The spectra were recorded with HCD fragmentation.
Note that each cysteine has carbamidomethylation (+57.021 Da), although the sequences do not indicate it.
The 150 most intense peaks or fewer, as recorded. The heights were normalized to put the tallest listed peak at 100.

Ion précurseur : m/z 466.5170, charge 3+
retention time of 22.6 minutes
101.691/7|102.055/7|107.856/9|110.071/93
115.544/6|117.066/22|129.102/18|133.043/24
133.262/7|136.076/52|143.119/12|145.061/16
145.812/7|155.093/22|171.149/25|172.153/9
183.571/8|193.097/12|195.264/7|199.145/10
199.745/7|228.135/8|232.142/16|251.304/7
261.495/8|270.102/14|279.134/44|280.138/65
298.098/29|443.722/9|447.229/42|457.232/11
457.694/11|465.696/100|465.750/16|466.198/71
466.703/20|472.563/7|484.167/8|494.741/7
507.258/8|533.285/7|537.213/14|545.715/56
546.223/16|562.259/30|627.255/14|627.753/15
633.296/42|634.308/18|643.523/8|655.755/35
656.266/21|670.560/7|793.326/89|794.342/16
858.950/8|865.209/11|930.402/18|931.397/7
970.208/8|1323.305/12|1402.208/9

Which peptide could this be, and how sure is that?
SGYCHCADSQGR, almost certain

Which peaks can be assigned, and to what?
110.071: H immonium, 117.066: a2, 133.043: C(cam) immonium, 136.076: Y immonium, 145.061: b2, 232.142: y2, 270.102: internal CH-CO, 298.098: internal CH, 447.229: y4, 545.715: y9++, 562.259: y5, 627.255: y10++, 627.753: y10++ isotope, 633.296: y6, 655.755: y11++, 793.326: y7, 930.402: y8

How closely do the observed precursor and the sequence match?
With a calculated m/z of 466.5156, the error comes to +3.1 ppm.

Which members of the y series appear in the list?
y2, y4, y5, y6, y7, y8, y9, y10 and y11.